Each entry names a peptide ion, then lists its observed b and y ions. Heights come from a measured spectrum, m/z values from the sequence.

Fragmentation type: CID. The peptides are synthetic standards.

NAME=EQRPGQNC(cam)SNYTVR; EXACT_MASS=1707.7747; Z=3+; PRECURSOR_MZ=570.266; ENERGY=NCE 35
# m/z;RelativeIntensity;assignment
175.119;0.052;y1
258.108;0.021;b2
269.653;0.021;y4^2
274.187;0.093;y2
284.646;0.021;b5^2
326.674;0.031;y5^2
348.675;0.021;b6^2
370.190;0.062;y6^2
375.235;0.454;y3
405.696;0.351;b7^2
414.210;0.155;b3
450.206;0.247;y7^2
485.712;0.124;b8^2
507.227;0.299;y8^2
511.262;0.052;b4
529.228;0.124;b9^2
538.298;0.485;y4
586.249;0.052;b10^2
599.767;0.021;y10^2
648.294;1.000;y11^2
652.341;0.526;y5
667.781;0.062;b11^2
696.342;0.041;b6
718.305;0.072;b12^2
726.344;0.516;y12^2
739.373;0.794;y6
767.839;0.021;b13^2
790.373;0.041;y13^2
810.385;0.021;b7
899.404;0.186;y7
1013.447;0.134;y8

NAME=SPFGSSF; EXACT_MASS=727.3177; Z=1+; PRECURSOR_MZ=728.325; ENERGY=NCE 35
# m/z;RelativeIntensity;assignment
253.118;0.064;y2
332.160;0.474;b3
340.150;0.051;y3
389.182;0.590;b4
397.172;0.064;y4
476.214;1.000;b5
544.240;0.756;y5
563.246;0.718;b6
641.293;0.333;y6

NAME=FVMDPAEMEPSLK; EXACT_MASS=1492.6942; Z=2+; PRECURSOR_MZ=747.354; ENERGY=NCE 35
# m/z;RelativeIntensity;assignment
247.144;0.170;b2
347.229;0.010;y3
378.185;0.040;b3
444.282;0.260;y4
493.212;0.320;b4
501.252;0.240;y9^2
558.766;0.030;y10^2
573.324;0.100;y5
590.264;0.010;b5
624.286;0.230;y11^2
661.301;0.040;b6
673.820;0.020;y12^2
704.365;0.130;y6
790.344;0.080;b7
833.407;0.070;y7
904.444;0.050;y8
921.384;0.090;b8
1001.497;1.000;y9
1050.427;0.250;b9
1116.524;0.350;y10
1247.565;0.540;y11
1347.596;0.050;b12

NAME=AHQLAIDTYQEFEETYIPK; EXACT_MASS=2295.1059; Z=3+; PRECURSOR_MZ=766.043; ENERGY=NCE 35
# m/z;RelativeIntensity;assignment
244.166;0.110;y2
357.250;0.050;y3
440.227;0.020;y7^2
507.256;0.010;b9^2
520.313;0.040;y4
521.283;0.030;b5
571.285;0.020;b10^2
621.361;0.040;y5
634.367;0.050;b6
635.807;0.070;b11^2
642.311;0.020;y10^2
709.341;0.060;b12^2
723.843;0.010;y11^2
749.394;0.070;b7
750.403;0.090;y6
831.880;0.020;y13^2
838.384;0.030;b14^2
850.442;0.020;b8
879.446;0.080;y7
888.907;0.080;b15^2
923.941;0.010;y15^2
970.439;0.270;b16^2
1013.505;0.050;b9
1026.981;1.000;b17^2
1075.507;0.020;b18^2
1141.564;0.020;b10
1155.557;0.030;y9
1283.615;0.010;y10

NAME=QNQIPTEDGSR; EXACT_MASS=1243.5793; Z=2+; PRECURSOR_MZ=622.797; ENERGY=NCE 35
# m/z;RelativeIntensity;assignment
243.109;0.031;b2
319.172;0.031;y3
371.167;0.062;b3
434.199;0.031;y4
437.717;0.010;y8^2
484.251;0.146;b4
563.242;0.010;y5
664.290;0.021;y6
761.342;1.000;y7
874.427;0.083;y8
1002.485;0.031;y9

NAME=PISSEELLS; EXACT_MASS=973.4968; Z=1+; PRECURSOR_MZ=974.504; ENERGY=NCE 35
# m/z;RelativeIntensity;assignment
298.176;0.030;b3
385.208;0.020;b4
514.251;0.090;b5
643.293;0.280;b6
677.335;0.010;y6
756.377;0.800;b7
764.367;0.020;y7
869.461;1.000;b8

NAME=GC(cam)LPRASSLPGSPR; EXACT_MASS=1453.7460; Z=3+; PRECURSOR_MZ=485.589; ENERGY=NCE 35
# m/z;RelativeIntensity;assignment
175.119;0.020;y1
218.059;0.040;b2
257.143;0.390;y5^2
272.172;0.020;y2
313.685;0.030;y6^2
331.143;0.050;b3
357.201;0.010;y7^2
359.204;0.020;y3
371.687;0.020;b7^2
400.717;0.030;y8^2
415.203;0.030;b8^2
416.225;0.110;y4
428.196;0.040;b4
436.235;0.010;y9^2
471.745;1.000;b9^2
513.278;0.700;y5
514.286;0.180;y10^2
520.271;0.060;b10^2
548.782;0.010;b11^2
562.812;0.350;y11^2
584.297;0.020;b5
592.298;0.020;b12^2
619.354;0.270;y12^2
626.362;0.020;y6
640.824;0.030;b13^2
655.334;0.030;b6
699.370;0.010;y13^2
829.398;0.030;b8
942.483;0.190;b9

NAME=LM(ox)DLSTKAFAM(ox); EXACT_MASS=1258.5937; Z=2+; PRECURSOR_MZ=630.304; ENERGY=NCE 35
# m/z;RelativeIntensity;assignment
237.090;0.270;y2
261.127;0.220;b2
376.154;0.470;b3
384.159;0.180;y3
442.731;0.010;y8^2
455.196;0.120;y4
489.238;0.400;b4
512.263;0.030;b9^2
547.781;0.130;b10^2
573.762;0.190;y10^2
576.270;0.150;b5
583.291;0.200;y5
677.317;0.060;b6
684.339;0.400;y6
771.371;1.000;y7
805.412;0.100;b7
876.450;0.190;b8
884.455;0.210;y8
999.482;0.960;y9
1023.518;0.530;b9
1094.555;0.570;b10

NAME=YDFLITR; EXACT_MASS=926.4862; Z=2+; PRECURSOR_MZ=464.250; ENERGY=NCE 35
# m/z;RelativeIntensity;assignment
175.119;0.030;y1
251.671;0.020;y4^2
276.167;0.200;y2
279.098;0.500;b2
325.205;0.030;y5^2
389.251;0.550;y3
426.166;0.240;b3
502.335;0.330;y4
539.250;0.240;b4
649.403;1.000;y5
652.334;0.140;b5
753.382;0.020;b6
764.430;0.090;y6

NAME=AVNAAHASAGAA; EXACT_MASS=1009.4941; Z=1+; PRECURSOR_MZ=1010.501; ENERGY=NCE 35
# m/z;RelativeIntensity;assignment
427.230;0.030;b5
564.289;0.210;b6
584.279;0.150;y7
635.326;0.320;b7
655.316;0.040;y8
722.358;0.280;b8
726.353;0.020;y9
793.395;0.320;b9
840.396;0.060;y10
850.417;0.350;b10
921.454;1.000;b11
939.464;0.020;y11

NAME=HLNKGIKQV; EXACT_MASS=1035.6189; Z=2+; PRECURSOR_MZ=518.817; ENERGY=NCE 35
# m/z;RelativeIntensity;assignment
246.145;0.110;y2
251.150;0.310;b2
365.193;0.030;b3
374.240;0.140;y3
396.248;0.270;b7^2
450.287;0.030;y8^2
460.277;1.000;b8^2
487.324;0.060;y4
493.288;0.090;b4
544.345;0.090;y5
550.310;0.010;b5
663.394;0.250;b6
672.440;0.050;y6
786.483;0.410;y7
791.489;0.380;b7
899.567;0.100;y8

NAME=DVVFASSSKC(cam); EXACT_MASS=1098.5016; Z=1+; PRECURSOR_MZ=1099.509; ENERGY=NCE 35
# m/z;RelativeIntensity;assignment
307.143;0.020;y2
314.171;0.040;b3
394.175;0.140;y3
461.239;0.210;b4
481.208;0.380;y4
532.277;0.490;b5
568.240;0.660;y5
619.309;0.480;b6
639.277;0.480;y6
706.341;0.110;b7
786.345;1.000;y7
793.373;0.220;b8
885.413;0.610;y8
921.468;0.130;b9
984.482;0.610;y9

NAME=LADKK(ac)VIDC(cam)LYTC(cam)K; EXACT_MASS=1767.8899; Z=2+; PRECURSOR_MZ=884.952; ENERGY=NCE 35
# m/z;RelativeIntensity;assignment
300.155;0.030;b3
307.143;0.100;y2
408.191;0.210;y3
428.250;0.110;b4
543.287;0.010;b9^2
571.254;0.320;y4
598.356;0.350;b5
599.829;0.080;b10^2
671.331;0.030;y10^2
681.360;0.040;b11^2
684.339;0.150;y5
697.424;0.590;b6
731.884;0.020;b12^2
735.378;0.470;y11^2
792.892;0.430;y12^2
810.508;0.590;b7
811.899;0.250;b13^2
828.410;0.100;y13^2
844.369;1.000;y6
925.535;0.610;b8
959.396;0.780;y7
1072.480;1.000;y8
1085.566;0.120;b9
1171.549;0.910;y9
1198.650;0.240;b10
1341.654;0.680;y10
1361.713;0.310;b11
1462.761;0.140;b12
1469.749;0.020;y11
1584.776;0.010;y12
1622.792;0.050;b13